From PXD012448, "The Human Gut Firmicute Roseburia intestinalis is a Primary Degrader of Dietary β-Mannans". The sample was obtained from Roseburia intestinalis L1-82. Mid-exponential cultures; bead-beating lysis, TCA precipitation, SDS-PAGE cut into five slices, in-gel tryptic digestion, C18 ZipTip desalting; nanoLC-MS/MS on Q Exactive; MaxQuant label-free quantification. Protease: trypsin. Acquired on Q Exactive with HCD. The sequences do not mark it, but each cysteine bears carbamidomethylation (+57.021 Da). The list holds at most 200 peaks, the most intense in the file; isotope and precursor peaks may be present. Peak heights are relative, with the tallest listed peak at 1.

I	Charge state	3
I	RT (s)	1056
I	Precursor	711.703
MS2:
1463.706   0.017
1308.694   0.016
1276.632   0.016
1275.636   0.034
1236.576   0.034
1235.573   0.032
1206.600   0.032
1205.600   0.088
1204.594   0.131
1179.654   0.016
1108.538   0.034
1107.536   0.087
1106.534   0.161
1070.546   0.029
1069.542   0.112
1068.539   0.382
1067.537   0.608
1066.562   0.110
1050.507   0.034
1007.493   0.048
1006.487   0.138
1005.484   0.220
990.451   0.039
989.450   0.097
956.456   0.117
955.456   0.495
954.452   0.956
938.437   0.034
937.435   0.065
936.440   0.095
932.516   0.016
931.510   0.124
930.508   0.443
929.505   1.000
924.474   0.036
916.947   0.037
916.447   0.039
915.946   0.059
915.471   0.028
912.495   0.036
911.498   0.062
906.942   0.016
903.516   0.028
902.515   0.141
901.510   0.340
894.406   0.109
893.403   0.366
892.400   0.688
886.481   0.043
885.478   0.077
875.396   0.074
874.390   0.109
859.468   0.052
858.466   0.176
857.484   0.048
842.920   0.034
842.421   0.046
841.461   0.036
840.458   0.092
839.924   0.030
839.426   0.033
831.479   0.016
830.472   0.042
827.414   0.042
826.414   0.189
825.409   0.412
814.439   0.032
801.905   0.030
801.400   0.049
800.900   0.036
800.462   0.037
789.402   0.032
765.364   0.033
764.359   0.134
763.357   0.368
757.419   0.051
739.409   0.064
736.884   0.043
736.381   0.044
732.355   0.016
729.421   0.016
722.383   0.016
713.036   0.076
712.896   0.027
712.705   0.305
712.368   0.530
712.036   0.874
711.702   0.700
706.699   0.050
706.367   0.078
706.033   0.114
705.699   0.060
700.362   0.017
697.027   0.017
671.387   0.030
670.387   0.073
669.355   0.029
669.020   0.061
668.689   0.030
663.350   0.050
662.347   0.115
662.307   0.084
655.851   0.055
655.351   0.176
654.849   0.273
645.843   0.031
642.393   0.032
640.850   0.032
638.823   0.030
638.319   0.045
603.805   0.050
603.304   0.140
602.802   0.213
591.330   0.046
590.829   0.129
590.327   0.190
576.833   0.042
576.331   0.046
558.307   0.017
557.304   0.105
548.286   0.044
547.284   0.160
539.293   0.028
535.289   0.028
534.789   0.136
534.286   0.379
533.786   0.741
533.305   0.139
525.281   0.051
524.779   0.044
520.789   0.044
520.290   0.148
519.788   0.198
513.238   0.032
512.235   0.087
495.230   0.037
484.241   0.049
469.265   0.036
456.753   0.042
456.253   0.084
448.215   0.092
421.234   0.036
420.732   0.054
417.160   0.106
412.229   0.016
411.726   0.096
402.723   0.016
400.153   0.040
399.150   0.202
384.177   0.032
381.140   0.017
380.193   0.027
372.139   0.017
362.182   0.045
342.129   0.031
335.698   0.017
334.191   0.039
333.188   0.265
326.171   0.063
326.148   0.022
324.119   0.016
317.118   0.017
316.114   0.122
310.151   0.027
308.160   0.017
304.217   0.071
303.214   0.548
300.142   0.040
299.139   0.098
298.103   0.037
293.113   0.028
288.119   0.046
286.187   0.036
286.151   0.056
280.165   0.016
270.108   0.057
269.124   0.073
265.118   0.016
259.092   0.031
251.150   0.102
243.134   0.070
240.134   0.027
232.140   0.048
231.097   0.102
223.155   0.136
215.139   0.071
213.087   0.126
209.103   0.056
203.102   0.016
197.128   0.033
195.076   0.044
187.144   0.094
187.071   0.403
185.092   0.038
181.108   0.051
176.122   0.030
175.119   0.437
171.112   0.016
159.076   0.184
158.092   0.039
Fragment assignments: 158.09 (y1-NH3), 171.11 (internal-GI), 175.12 (y1), 176.12 (y1 isotope), 181.11 (internal-AH-CO), 187.14 (internal-IT-CO), 197.13 (internal-IT-H2O), 203.10 (internal-ET-CO), 209.10 (internal-AH), 213.09 (internal-ET-H2O), 215.14 (internal-IT), 223.16 (internal-HI-CO), 231.10 (internal-ET), 243.13 (internal-IE), 251.15 (internal-HI), 265.12 (internal-EY-CO), 269.12 (b2-NH3), 286.15 (b2), 286.19 (y2-NH3), 293.11 (internal-EY), 303.21 (y2), 304.22 (y2 isotope), 310.15 (internal-TAH), 326.15 (b3-NH3), 335.70 (b6 2+), 362.18 (internal-HIE-H2O), 380.19 (internal-HIE), 420.73 (b8-H2O 2+), 421.23 (b8-H2O 2+ isotope), 456.25 (b4), 524.78 (b10-H2O 2+), 525.28 (b10-H2O 2+ isotope), 533.31 (y4), 533.79 (b10 2+), 534.29 (b10 2+ isotope), 534.79 (b10 2+ 2nd isotope), 535.29 (b10 2+ 3rd isotope), 539.29 (b5-H2O), 557.30 (b5), 558.31 (b5 isotope), 590.33 (b11 2+), 590.83 (b11 2+ isotope), 591.33 (b11 2+ 2nd isotope), 602.80 (y9 2+), 603.30 (y9 2+ isotope), 603.81 (y9 2+ 2nd isotope), 638.32 (y10 2+), 638.82 (y10 2+ isotope), 642.39 (a6), 645.84 (b12-H2O 2+), 654.85 (b12 2+), 655.35 (b12 2+ isotope), 655.85 (b12 2+ 2nd isotope), 662.35 (y5), 663.35 (y5 isotope), 668.69 (y17 3+), 669.02 (y17 3+ isotope), 669.36 (y17 3+ 2nd isotope), 670.39 (b6), 671.39 (b6 isotope), 705.70 (prec-H2O 3+), 706.03 (prec-NH3 3+), 706.37 (prec-NH3 3+ isotope), 706.70 (prec-NH3 3+ 2nd isotope), 711.70 (prec 3+), 712.04 (prec 3+ isotope), 712.37 (prec 3+ 2nd isotope), 712.71 (prec 3+ 3rd isotope), 729.42 (a7), 732.36 (y12 2+), 736.38 (b13 2+), 736.88 (b13 2+ isotope), 739.41 (b7-H2O), 757.42 (b7), 800.90 (b14 2+), 801.40 (b14 2+ isotope), 801.91 (b14 2+ 2nd isotope), 825.41 (y6), 826.41 (y6 isotope), 827.41 (y6 2nd isotope), 830.47 (a8), 831.48 (a8 isotope), 839.43 (y14 2+), 839.92 (y14 2+ isotope), 840.46 (b8-H2O), 841.46 (b8-H2O isotope), 842.42 (b15-H2O 2+), 842.92 (b15-H2O 2+ isotope), 858.47 (b8), 859.47 (b8 isotope), 901.51 (a9), 902.52 (a9 isotope), 903.52 (a9 2nd isotope), 906.94 (b16-H2O 2+), 911.50 (b9-H2O), 912.50 (b9-H2O isotope), 915.47 (y16-H2O 2+), 915.95 (b16 2+), 916.45 (b16 2+ isotope), 916.95 (b16 2+ 2nd isotope), 924.47 (y16 2+), 929.51 (b9), 930.51 (b9 isotope), 931.51 (b9 2nd isotope), 932.52 (b9 3rd isotope), 936.44 (y7-H2O), 954.45 (y7), 955.46 (y7 isotope), 956.46 (y7 2nd isotope), 1050.51 (y8-NH3), 1066.56 (b10), 1067.54 (y8), 1068.54 (y8 isotope), 1069.54 (y8 2nd isotope), 1070.55 (y8 3rd isotope), 1179.65 (b11), 1204.59 (y9), 1205.60 (y9 isotope), 1206.60 (y9 2nd isotope), 1275.64 (y10), 1276.63 (y10 isotope), 1308.69 (b12), 1463.71 (y12)
Best hit: ERGITISTAHIEYETEKR, probability 99%
Modifications: none
Monoisotopic mass: 2132.0862 Da
Bonds covered: 15 of 17
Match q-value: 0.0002
Residues whose order the peaks leave open: G3-I4, T15-E16